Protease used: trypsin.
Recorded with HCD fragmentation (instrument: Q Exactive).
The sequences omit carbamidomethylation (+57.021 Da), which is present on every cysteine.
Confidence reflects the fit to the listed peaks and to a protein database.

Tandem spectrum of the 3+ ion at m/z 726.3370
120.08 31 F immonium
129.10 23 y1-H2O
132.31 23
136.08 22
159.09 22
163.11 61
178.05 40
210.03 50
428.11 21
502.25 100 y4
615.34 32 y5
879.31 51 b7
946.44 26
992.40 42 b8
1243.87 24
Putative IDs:
  FTM[Oxidation]HCDALIDDNLLPEEK (prob. 60%)